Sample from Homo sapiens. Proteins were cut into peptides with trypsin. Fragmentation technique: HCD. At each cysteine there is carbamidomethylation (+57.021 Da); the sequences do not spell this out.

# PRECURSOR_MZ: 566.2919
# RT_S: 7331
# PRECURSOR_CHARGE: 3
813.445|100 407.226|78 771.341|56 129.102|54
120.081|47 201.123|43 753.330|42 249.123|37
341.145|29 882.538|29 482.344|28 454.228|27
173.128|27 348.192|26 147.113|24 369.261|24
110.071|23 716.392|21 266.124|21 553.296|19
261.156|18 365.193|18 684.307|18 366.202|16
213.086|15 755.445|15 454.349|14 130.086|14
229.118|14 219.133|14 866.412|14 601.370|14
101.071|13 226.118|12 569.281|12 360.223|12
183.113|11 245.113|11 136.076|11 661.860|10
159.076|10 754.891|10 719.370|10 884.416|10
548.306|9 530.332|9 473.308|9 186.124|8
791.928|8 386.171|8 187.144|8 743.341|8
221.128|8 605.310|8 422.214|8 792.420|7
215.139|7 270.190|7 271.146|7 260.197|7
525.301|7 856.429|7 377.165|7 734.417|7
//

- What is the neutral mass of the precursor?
  The calculation (m/z − 1.00728) × 3 returns 1695.854 Da.

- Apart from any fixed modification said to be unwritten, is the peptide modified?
  No, nothing to report.

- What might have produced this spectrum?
  AGHVGFDSLPDQLVNK [99%]

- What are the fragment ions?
  a2 (101.071), immonium H (110.071), immonium F (120.081), y1-H2O (129.102), y1-NH3 (130.086), y1 (147.113), internal SL-CO (173.128), internal SL-H2O (183.113), internal SL (201.123), internal PD (213.086), y2 (261.156), b3 (266.124), internal PDQ (341.145), y3 (360.223), b4 (365.193), b8-H2O++ (377.165), b8++ (386.171), y7++ (407.226), b5 (422.214), internal LPDQ (454.228), y4 (473.308), internal PDQLV (553.296), b6 (569.281), y5 (601.370), b7 (684.307), y6 (716.392), a8 (743.341), b8-H2O (753.330), b8 (771.341), y7 (813.445), b9-H2O (866.412)